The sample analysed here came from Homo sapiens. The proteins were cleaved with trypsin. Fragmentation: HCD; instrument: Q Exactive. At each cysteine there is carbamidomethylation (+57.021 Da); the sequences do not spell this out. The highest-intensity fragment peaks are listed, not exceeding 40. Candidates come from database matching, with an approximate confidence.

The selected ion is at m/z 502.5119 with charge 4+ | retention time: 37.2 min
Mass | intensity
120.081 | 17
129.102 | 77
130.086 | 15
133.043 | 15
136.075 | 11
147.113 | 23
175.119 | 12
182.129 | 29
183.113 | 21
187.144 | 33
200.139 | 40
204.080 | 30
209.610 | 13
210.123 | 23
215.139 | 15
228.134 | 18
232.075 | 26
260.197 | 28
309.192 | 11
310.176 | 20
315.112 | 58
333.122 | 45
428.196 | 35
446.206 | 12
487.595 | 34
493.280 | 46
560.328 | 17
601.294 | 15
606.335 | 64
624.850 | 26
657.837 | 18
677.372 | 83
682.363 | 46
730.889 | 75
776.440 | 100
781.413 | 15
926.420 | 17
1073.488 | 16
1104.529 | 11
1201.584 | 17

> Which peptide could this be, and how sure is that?
CATITPDEARVEEFKLK, probability 0.99

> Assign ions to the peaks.
120.081 = F immonium; 129.102 = y1-H2O; 130.086 = y1-NH3; 133.043 = a1; 147.113 = y1; 187.144 = internal-TI-CO; 204.080 = a2; 215.139 = internal-TI; 232.075 = b2; 260.197 = y2; 315.112 = b3-H2O; 333.122 = b3; 428.196 = b4-H2O; 446.206 = b4; 487.595 = y12+++; 560.328 = y9++; 624.850 = y10++; 682.363 = y11++; 730.889 = y12++; 781.413 = y13++

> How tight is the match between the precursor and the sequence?
Theory gives m/z 502.5108; the error is then +2.1 ppm.

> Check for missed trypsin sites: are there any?
2; cleavage was missed after R10 and K15.